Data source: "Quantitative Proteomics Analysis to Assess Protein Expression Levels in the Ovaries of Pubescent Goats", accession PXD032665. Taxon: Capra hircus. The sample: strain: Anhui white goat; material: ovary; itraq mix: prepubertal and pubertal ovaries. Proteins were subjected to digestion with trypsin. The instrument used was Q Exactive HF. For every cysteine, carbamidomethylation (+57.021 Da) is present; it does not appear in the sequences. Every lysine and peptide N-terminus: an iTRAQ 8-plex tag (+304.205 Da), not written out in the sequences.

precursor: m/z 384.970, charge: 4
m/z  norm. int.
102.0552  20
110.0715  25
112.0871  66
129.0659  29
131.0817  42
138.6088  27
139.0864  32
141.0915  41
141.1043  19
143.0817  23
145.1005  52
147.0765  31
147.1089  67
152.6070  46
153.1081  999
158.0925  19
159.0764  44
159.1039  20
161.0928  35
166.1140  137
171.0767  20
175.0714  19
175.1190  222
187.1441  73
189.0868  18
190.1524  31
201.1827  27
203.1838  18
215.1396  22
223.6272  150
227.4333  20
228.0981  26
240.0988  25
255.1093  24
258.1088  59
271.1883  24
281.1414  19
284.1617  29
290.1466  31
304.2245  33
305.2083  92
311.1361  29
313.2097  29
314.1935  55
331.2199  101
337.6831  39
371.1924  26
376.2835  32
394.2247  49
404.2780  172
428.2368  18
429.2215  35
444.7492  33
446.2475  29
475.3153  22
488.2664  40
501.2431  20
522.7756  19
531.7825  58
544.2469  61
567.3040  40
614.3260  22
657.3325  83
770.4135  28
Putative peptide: VASSTLLDDRR (secure)
Modified residues: only the fixed ones
Intensity explained: 41%
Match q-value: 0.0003
Neutral mass: 1535.851 Da
Fragment ions:
y1 175.1190
y2 331.2199
y2²⁺ 166.1140
y3 446.2475
y3²⁺ 223.6272
y4²⁺ 281.1414
y5²⁺ 337.6831
y6²⁺ 394.2247
y7²⁺ 444.7492
y8²⁺ 488.2664
y9²⁺ 531.7825
y10²⁺ 567.3040
b1 404.2780
b2 475.3153
y1-NH3 158.0925
y2-H2O 313.2097
y2-NH3 314.1935
y3-H2O 428.2368
y3-NH3 429.2215
y4-NH3 544.2469
y5-NH3 657.3325
y6-NH3 770.4135
y9-H2O²⁺ 522.7756
a1 376.2835
imm(R-NH3) 112.0871